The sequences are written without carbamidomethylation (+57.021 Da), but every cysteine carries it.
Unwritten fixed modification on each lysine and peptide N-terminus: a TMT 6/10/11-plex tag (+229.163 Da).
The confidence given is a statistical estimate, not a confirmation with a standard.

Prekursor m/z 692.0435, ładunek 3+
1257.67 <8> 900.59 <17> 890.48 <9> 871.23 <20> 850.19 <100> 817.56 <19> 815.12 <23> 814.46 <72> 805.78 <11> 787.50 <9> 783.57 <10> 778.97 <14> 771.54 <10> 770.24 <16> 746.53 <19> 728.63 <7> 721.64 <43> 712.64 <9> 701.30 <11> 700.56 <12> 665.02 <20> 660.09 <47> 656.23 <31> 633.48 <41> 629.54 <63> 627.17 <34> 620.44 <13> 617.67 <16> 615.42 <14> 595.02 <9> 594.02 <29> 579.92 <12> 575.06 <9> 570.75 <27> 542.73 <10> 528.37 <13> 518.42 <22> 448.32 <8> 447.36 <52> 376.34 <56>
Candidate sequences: {"NALGADEGGSGVALDAAK": "confident"}
Theoretical neutral mass: 2073.1108 Da
Explained intensity: 68%
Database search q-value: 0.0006
Organism: Pelagomonas calceolata
Observed mass: 2073.109 Da
Order taken from the database: N1-L3, G4-D6, G8-G11
Peak assignments: 376.34 y1 +K, 447.36 y2 +A, 518.42 y3 +A, 633.48 y4 +D, 746.53 y5 +L, 817.56 y6 +A, 528.37 b3 +NAL, 771.54 b6 +GAD, 900.59 b7 +E, 579.92 b11++, 1257.67 b12 +V, 629.54 b12++, 665.02 b13++ +A, 721.64 b14++ +L, 778.97 b15++ +D, 814.46 b16++ +A, 850.19 b17++ +A, 615.42 y4-H2O, 728.63 y5-H2O, 570.75 b11-H2O++, 620.44 b12-H2O++, 712.64 b14-H2O++, 448.32 y2 M+1

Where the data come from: Sampled organism(s): Pelagomonas calceolata. Sample details: strain: CCMP1756; material: cells; medium: Aquil synthetic seawater; mixed conditions: iron replete, deplete and resupply at high and low light, day and night, plus pooled reference; fraction: 4. Digestion: trypsin. Acquired on LTQ Orbitrap Velos with CID. Fragments were measured at unit resolution, so match them within 0.5 m/z.